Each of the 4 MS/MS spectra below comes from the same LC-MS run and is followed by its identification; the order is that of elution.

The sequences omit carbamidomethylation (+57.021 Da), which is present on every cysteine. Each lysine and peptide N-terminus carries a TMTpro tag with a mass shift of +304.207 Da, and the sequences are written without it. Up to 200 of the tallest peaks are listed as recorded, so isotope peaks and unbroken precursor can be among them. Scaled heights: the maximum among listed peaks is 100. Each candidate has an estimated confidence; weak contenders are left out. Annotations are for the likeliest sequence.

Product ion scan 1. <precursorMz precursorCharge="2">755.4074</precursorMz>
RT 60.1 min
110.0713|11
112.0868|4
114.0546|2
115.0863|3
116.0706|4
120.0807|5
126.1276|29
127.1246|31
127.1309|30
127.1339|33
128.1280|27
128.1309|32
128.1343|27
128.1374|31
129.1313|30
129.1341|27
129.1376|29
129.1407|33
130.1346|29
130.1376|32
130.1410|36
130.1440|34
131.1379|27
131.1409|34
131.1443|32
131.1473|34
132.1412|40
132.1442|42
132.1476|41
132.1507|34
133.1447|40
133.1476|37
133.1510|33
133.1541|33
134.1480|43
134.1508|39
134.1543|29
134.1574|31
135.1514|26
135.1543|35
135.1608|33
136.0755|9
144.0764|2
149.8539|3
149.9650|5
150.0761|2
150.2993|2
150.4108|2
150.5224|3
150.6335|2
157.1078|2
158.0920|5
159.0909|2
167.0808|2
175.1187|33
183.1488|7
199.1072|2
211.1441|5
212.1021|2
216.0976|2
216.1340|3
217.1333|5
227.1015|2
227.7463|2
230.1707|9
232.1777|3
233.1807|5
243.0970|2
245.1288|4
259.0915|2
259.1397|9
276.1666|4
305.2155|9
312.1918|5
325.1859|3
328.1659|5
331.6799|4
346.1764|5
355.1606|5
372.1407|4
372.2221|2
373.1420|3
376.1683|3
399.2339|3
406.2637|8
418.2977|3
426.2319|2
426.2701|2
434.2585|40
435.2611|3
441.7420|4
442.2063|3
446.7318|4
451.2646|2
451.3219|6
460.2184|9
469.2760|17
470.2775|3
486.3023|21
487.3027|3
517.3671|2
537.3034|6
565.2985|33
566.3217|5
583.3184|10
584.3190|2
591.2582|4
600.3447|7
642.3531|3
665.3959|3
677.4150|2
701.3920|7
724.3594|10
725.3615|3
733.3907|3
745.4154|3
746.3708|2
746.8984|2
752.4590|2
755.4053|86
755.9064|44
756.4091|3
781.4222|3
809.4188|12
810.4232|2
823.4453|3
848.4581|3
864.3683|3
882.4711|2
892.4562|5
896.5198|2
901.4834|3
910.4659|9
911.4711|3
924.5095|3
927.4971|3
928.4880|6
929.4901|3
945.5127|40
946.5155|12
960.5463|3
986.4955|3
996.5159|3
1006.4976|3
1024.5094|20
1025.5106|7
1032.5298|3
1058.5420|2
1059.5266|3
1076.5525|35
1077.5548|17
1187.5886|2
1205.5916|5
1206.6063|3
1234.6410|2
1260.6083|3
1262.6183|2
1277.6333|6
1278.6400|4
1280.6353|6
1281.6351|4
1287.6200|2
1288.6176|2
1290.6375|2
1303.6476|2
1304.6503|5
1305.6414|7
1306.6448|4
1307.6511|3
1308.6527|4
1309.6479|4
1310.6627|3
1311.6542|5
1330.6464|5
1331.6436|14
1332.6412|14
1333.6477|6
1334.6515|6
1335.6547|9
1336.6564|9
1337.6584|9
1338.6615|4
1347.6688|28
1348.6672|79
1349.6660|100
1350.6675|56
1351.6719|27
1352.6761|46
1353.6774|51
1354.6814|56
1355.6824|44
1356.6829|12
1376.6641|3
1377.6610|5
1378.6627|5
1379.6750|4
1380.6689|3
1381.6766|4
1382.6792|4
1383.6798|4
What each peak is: y1 +R (175.1187), y2 +T (276.1666), y4 +PL (486.3023), y5 +N (600.3447), y6 +T (701.3920), y7 +F (848.4581), y8 +P (945.5127), y9 +M (1076.5525), b1 +E (434.2585), b2 +M (565.2985), b4 +PF (809.4188), b5 +T (910.4659), b6 +N (1024.5094), b8 +PL (1234.6410), y1-H2O (157.1078), y1-NH3 (158.0920), y2-NH3 (259.1397), y3-NH3 (372.2221), y4-NH3 (469.2760), y5-NH3 (583.3184), y8-H2O (927.4971), y8-NH3 (928.4880), y9-H2O (1058.5420), y9-NH3 (1059.5266), b5-H2O (892.4562), b6-H2O (1006.4976), a1 (406.2637), a2 (537.3034), a4 (781.4222), a5 (882.4711), a6 (996.5159), precursor-NH3²⁺ (746.8984), precursor²⁺ (755.4053), internal PLT (312.1918), internal NPL (325.1859), internal PFT-H2O (328.1659), internal PFT (346.1764), internal MPF (376.1683), internal TNPL (426.2319), internal PFTN (460.2184), imm R-NH3 (112.0868), imm F (120.0807), whole tag (305.2155), reporter ion (126.1276), reporter ion (127.1246), reporter ion (127.1309), reporter ion (127.1339), reporter ion (128.1280), reporter ion (128.1309), reporter ion (128.1343), reporter ion (128.1374), reporter ion (129.1313), reporter ion (129.1341), reporter ion (129.1376), reporter ion (129.1407), reporter ion (130.1346), reporter ion (130.1376), reporter ion (130.1410), reporter ion (130.1440), reporter ion (131.1379), reporter ion (131.1409), reporter ion (131.1443), reporter ion (131.1473), reporter ion (132.1412), reporter ion (132.1442), reporter ion (132.1476), reporter ion (132.1507), reporter ion (133.1447), reporter ion (133.1476), reporter ion (133.1510), reporter ion (133.1541), reporter ion (134.1480), reporter ion (134.1508), reporter ion (134.1543), reporter ion (134.1574), reporter ion (135.1514), reporter ion (135.1543), reporter ion (135.1608), b1 13C (435.2611), y4-NH3 13C (470.2775), y4 13C (487.3027), y5-NH3 13C (584.3190), precursor²⁺ 13C (755.9064), precursor²⁺ 13C2 (756.4091), b4 13C (810.4232), b5 13C (911.4711), y8-NH3 13C (929.4901), y8 13C (946.5155), b6 13C (1025.5106), y9 13C (1077.5548)
Interpretation: EMPFTNPLTR - secure
Backbone bonds with an ion: 8 of 9
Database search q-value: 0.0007
Neutral mass: 1508.800 Da
Residues the ladder does not order: P7-L8

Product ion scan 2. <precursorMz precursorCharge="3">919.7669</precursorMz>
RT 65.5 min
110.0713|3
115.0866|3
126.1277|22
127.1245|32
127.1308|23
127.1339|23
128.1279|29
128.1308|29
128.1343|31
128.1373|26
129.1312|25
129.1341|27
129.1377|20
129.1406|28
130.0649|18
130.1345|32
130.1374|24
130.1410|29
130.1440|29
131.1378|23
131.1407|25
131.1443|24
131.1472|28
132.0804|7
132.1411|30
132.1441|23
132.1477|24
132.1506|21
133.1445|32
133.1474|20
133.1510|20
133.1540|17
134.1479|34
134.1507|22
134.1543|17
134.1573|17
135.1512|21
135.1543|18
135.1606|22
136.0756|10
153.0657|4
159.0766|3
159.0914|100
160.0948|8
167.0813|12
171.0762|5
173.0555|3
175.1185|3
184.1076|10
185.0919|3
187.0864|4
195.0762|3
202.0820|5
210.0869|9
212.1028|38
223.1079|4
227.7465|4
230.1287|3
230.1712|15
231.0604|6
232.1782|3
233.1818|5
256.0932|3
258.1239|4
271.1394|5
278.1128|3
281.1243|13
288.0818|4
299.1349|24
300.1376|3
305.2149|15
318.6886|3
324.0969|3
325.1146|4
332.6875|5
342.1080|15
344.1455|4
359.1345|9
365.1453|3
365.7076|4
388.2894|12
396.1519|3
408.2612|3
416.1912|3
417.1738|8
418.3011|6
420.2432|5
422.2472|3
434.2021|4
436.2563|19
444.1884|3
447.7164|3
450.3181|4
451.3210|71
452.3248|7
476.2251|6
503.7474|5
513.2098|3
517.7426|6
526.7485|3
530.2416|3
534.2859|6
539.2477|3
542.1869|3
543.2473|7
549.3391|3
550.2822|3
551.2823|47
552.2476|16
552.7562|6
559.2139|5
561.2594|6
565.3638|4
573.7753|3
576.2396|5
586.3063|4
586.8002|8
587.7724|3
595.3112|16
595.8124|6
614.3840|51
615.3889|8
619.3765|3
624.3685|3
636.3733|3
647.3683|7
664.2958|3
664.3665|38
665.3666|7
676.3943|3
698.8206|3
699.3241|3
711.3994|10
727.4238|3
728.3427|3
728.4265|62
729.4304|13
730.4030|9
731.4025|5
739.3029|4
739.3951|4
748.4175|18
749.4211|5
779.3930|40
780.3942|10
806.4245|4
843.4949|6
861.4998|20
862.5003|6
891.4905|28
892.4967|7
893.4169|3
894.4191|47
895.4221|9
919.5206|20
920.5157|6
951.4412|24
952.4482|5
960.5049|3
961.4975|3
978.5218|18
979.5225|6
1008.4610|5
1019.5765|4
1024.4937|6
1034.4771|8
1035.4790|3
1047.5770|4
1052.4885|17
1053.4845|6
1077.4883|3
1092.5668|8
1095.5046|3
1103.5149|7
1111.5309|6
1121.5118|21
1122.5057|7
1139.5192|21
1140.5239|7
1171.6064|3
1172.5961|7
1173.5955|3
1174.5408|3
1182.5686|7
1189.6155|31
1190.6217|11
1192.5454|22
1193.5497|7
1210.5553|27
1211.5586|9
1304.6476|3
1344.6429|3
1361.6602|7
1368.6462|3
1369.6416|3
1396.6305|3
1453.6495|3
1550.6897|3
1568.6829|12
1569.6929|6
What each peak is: y1 +K (451.3210), y2 +Y (614.3840), y3 +N (728.4265), y4 +Y (891.4905), y5 +S (978.5218), y6 +N (1092.5668), y7 +P (1189.6155), y7²⁺ (595.3112), y8 +D (1304.6476), y9 +G (1361.6602), b1 +M (436.2563), b2 +D (551.2823), b3 +I (664.3665), b4 +D (779.3930), b5 +D (894.4191), b6 +G (951.4412), b7 +T (1052.4885), b8 +S (1139.5192), b9 +A (1210.5553), b10 +W (1396.6305), b11 +G (1453.6495), b12 +D (1568.6829), y3-NH3 (711.3994), y5-H2O (960.5049), y7-H2O (1171.6064), y7-NH3 (1172.5961), y7-H2O²⁺ (586.3063), y7-NH3²⁺ (586.8002), y9-NH3 (1344.6429), y17-NH3²⁺ (1095.5046), b7-H2O (1034.4771), b8-H2O (1121.5118), b9-H2O (1192.5454), a1 (408.2612), a3 (636.3733), a7 (1024.4937), a8 (1111.5309), a9 (1182.5686), a10 (1368.6462), internal GT (159.0766), internal DG (173.0555), internal PN-CO (184.1076), internal NS (202.0820), internal PN (212.1028), internal AW-CO (230.1287), internal DD (231.0604), internal AW (258.1239), internal YN (278.1128), internal PNS-H2O (281.1243), internal DDG (288.0818), internal PNS (299.1349), internal DID (344.1455), internal WGD (359.1345), internal NSY (365.1453), internal PNSYN (576.2396), internal PNSYNY (739.3029), imm Y (136.0756), imm W (159.0914), whole tag (305.2149), reporter ion (126.1277), reporter ion (127.1245), reporter ion (127.1308), reporter ion (127.1339), reporter ion (128.1279), reporter ion (128.1308), reporter ion (128.1343), reporter ion (128.1373), reporter ion (129.1312), reporter ion (129.1341), reporter ion (129.1377), reporter ion (129.1406), reporter ion (130.1345), reporter ion (130.1374), reporter ion (130.1410), reporter ion (130.1440), reporter ion (131.1378), reporter ion (131.1407), reporter ion (131.1443), reporter ion (131.1472), reporter ion (132.1411), reporter ion (132.1441), reporter ion (132.1477), reporter ion (132.1506), reporter ion (133.1445), reporter ion (133.1474), reporter ion (133.1510), reporter ion (133.1540), reporter ion (134.1479), reporter ion (134.1507), reporter ion (134.1543), reporter ion (134.1573), reporter ion (135.1512), reporter ion (135.1543), reporter ion (135.1606), imm W 13C (160.0948), internal PNS 13C (300.1376), y1 13C (452.3248), y7²⁺ 13C (595.8124), y2 13C (615.3889), b3 13C (665.3666), y3 13C (729.4304), b4 13C (780.3942), y4 13C (892.4967), b5 13C (895.4221), b6 13C (952.4482), y5 13C (979.5225), b7-H2O 13C (1035.4790), b7 13C (1053.4845), b8-H2O 13C (1122.5057), b8 13C (1140.5239), y7-NH3 13C (1173.5955), y7 13C (1190.6217), b9-H2O 13C (1193.5497), b9 13C (1211.5586), a10 13C (1369.6416), b12 13C (1569.6929)
Interpretation: MDIDDGTSAWGDPNSYNYK - secure
Backbone bonds with an ion: 18 of 18
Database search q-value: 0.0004
Neutral mass: 2756.279 Da
Residues the ladder does not order: none

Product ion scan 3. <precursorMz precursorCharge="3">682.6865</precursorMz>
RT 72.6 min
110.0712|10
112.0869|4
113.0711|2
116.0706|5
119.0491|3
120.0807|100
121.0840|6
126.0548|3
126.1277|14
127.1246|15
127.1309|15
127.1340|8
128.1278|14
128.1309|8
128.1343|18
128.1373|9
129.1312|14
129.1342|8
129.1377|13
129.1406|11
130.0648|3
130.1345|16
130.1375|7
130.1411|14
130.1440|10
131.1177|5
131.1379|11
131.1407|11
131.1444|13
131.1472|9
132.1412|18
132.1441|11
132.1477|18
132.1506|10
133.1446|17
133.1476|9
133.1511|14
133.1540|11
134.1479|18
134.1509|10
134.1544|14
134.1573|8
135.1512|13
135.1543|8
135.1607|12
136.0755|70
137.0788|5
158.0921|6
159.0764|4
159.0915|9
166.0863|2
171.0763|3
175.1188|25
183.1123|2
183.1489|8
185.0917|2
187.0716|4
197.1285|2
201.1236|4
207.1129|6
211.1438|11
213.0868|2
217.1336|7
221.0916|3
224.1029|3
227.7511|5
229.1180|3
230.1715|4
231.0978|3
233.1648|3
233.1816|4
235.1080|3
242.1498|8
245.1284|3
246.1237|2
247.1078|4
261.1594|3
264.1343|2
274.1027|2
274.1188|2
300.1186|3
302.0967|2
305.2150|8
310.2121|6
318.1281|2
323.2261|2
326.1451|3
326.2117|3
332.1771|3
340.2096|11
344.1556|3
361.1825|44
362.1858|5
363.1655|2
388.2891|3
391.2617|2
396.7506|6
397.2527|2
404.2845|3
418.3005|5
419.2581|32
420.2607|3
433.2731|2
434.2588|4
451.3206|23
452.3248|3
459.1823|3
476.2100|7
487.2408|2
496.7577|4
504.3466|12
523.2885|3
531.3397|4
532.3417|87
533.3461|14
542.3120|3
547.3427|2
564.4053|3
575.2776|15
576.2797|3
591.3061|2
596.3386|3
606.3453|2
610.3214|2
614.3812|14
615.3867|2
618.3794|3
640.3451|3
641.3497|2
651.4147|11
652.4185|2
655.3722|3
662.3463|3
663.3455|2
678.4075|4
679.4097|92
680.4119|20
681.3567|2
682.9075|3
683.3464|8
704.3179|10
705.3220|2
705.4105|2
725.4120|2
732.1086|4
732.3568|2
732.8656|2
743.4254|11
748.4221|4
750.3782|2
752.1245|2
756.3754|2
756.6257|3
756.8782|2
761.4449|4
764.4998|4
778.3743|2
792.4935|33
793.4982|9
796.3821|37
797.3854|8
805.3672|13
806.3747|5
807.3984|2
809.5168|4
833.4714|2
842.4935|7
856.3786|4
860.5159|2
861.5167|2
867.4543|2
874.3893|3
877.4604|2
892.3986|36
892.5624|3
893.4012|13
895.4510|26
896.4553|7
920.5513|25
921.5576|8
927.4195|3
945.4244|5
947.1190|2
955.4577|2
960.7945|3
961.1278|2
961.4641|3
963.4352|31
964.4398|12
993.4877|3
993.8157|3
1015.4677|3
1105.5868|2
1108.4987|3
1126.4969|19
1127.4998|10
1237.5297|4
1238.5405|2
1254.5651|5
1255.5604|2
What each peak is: y1 +R (175.1188), y3 +GE (361.1825), y4 +D (476.2100), y5 +V (575.2776), y6 +E (704.3179), y7 +T (805.3672), y8 +S (892.3986), y9 +A (963.4352), y10 +Y (1126.4969), y11 +Q (1254.5651), b1 +N (419.2581), b2 +I (532.3417), b3 +F (679.4097), b4 +L (792.4935), b5 +Q (920.5513), y1-NH3 (158.0921), y3-NH3 (344.1556), y4-NH3 (459.1823), y8-H2O (874.3893), y9-H2O (945.4244), y10-H2O (1108.4987), y11-NH3 (1237.5297), a1 (391.2617), a2 (504.3466), a3 (651.4147), a4 (764.4998), a5 (892.5624), internal AS (159.0764), internal GE (187.0716), internal EV-CO (201.1236), internal YA-CO (207.1129), internal TE-H2O (213.0868), internal EV (229.1180), internal TE (231.0978), internal IF-CO (233.1648), internal YA (235.1080), internal LQ (242.1498), internal IF (261.1594), internal STE-H2O (300.1186), internal DGE (302.0967), internal STE (318.1281), internal QYA (363.1655), imm R-NH3 (112.0869), imm F (120.0807), imm Y (136.0755), whole tag (305.2150), reporter ion (126.1277), reporter ion (127.1246), reporter ion (127.1309), reporter ion (127.1340), reporter ion (128.1278), reporter ion (128.1309), reporter ion (128.1343), reporter ion (128.1373), reporter ion (129.1312), reporter ion (129.1342), reporter ion (129.1377), reporter ion (129.1406), reporter ion (130.1345), reporter ion (130.1375), reporter ion (130.1411), reporter ion (130.1440), reporter ion (131.1379), reporter ion (131.1407), reporter ion (131.1444), reporter ion (131.1472), reporter ion (132.1412), reporter ion (132.1441), reporter ion (132.1477), reporter ion (132.1506), reporter ion (133.1446), reporter ion (133.1476), reporter ion (133.1511), reporter ion (133.1540), reporter ion (134.1479), reporter ion (134.1509), reporter ion (134.1544), reporter ion (134.1573), reporter ion (135.1512), reporter ion (135.1543), reporter ion (135.1607), imm F 13C (121.0840), imm Y 13C (137.0788), y3 13C (362.1858), b1 13C (420.2607), b2 13C (533.3461), y5 13C (576.2797), a3 13C (652.4185), b3 13C (680.4119), y6 13C (705.3220), b4 13C (793.4982), y7 13C (806.3747), y8 13C (893.4012), b5 13C (921.5576), y9 13C (964.4398), y10 13C (1127.4998), y11-NH3 13C (1238.5405), y11 13C (1255.5604)
Interpretation: NIFLQYASTEVDGER - secure
Backbone bonds with an ion: 13 of 14
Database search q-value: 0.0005
Neutral mass: 2045.038 Da
Residues the ladder does not order: G13-E14

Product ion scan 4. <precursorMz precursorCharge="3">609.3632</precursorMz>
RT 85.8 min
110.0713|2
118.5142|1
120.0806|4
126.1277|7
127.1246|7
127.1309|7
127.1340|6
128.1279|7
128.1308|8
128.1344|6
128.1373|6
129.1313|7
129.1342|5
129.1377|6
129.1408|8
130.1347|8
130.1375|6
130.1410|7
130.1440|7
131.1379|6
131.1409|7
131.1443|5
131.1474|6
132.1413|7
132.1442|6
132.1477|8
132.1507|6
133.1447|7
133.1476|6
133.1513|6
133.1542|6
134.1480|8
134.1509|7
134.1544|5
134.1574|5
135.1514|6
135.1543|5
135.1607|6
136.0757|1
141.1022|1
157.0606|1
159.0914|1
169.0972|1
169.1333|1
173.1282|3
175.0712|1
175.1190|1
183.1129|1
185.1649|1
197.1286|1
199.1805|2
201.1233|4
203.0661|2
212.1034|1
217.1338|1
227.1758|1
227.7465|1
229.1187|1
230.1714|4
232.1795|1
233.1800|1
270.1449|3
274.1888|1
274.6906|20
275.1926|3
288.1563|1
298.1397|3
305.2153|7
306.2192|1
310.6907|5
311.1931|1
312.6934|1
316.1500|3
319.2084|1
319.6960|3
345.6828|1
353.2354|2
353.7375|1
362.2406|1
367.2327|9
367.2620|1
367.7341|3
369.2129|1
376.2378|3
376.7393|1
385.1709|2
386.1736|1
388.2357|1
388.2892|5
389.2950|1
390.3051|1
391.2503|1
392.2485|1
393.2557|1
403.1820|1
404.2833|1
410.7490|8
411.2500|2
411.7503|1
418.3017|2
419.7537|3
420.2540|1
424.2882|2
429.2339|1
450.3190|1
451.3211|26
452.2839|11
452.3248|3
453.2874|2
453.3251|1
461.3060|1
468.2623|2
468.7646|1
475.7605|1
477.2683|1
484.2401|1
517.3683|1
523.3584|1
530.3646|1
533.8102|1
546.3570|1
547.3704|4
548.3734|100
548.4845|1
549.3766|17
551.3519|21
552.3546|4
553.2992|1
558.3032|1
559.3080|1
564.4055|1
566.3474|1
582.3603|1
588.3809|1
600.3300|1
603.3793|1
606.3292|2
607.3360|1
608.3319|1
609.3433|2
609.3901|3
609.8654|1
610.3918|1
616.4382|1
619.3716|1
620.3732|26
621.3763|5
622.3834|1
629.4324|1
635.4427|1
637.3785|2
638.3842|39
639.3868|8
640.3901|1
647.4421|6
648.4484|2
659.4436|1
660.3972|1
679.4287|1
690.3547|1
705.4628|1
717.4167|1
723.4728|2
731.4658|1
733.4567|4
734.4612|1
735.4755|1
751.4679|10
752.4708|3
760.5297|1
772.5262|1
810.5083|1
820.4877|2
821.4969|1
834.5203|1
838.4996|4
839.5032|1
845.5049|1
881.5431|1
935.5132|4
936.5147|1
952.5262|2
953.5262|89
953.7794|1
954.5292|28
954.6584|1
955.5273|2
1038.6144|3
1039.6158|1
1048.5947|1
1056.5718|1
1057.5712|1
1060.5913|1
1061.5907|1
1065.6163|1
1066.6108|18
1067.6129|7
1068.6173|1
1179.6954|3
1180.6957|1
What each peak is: y1 +K (451.3211), y2 +P (548.3734), y2²⁺ (274.6906), y3 +V (647.4421), y4 +I (760.5297), b1 +L (418.3017), b3 +AN (603.3793), b4 +G (660.3972), b7 +TSS (935.5132), y2-H2O (530.3646), y3-H2O (629.4324), a1 (390.3051), whole tag (305.2153), reporter ion (126.1277), reporter ion (127.1246), reporter ion (127.1309), reporter ion (127.1340), reporter ion (128.1279), reporter ion (128.1308), reporter ion (128.1344), reporter ion (128.1373), reporter ion (129.1313), reporter ion (129.1342), reporter ion (129.1377), reporter ion (129.1408), reporter ion (130.1347), reporter ion (130.1375), reporter ion (130.1410), reporter ion (130.1440), reporter ion (131.1379), reporter ion (131.1409), reporter ion (131.1443), reporter ion (131.1474), reporter ion (132.1413), reporter ion (132.1442), reporter ion (132.1477), reporter ion (132.1507), reporter ion (133.1447), reporter ion (133.1476), reporter ion (133.1513), reporter ion (133.1542), reporter ion (134.1480), reporter ion (134.1509), reporter ion (134.1544), reporter ion (134.1574), reporter ion (135.1514), reporter ion (135.1543), reporter ion (135.1607), y2²⁺ 13C (275.1926), whole tag 13C (306.2192), y1 13C (452.3248), y1 13C2 (453.3251), y2 13C (549.3766), y3 13C (648.4484), b7 13C (936.5147)
Interpretation: LANGTSSMIVPK - probable
Backbone bonds with an ion: 8 of 11
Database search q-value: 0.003
Neutral mass: 1825.068 Da
Residues the ladder does not order: A2-N3, T5-S7

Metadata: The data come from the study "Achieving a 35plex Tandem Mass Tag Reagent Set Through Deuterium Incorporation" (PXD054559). Source species: Homo sapiens. Peptides were produced with trypsin as the protease. Tandem mass spectra were obtained by HCD.